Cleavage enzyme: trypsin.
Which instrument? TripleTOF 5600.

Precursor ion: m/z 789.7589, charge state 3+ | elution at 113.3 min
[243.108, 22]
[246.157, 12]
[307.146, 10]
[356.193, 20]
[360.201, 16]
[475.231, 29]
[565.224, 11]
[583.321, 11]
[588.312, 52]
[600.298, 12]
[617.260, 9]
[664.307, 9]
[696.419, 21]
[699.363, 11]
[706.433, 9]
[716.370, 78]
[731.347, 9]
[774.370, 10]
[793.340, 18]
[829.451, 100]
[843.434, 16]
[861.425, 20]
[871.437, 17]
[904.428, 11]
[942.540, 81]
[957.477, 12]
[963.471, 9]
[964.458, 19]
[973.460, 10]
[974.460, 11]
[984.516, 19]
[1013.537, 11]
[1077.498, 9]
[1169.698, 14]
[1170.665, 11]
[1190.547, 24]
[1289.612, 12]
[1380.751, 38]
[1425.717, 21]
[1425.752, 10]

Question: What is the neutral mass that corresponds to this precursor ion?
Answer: 2366.255 Da, i.e. (m/z − 1.00728) × 3.

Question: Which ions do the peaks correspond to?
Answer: [(246.16, "y2 +AR"), (360.20, "y3 +N"), (475.23, "y4 +D"), (588.31, "y5 +I"), (716.37, "y6 +Q"), (829.45, "y7 +L"), (942.54, "y8 +L"), (243.11, "b2 +NQ"), (356.19, "b3 +I"), (583.32, "b5 +LN"), (1013.54, "b9"), (1425.72, "b13")]

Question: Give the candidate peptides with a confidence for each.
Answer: NQILNLTTDNANILLQIDNAR
Posterior probability: 0.99

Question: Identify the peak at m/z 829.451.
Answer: Peak at m/z 829.451, assigned y7: the last 7 residues (LQIDNAR), charge 1+.

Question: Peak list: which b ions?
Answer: b2, b3, b5, b9 and b13.

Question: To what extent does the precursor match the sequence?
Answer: Theoretical m/z = 789.7591, thus error = -0.2 ppm.

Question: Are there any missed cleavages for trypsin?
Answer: Missed cleavages: none.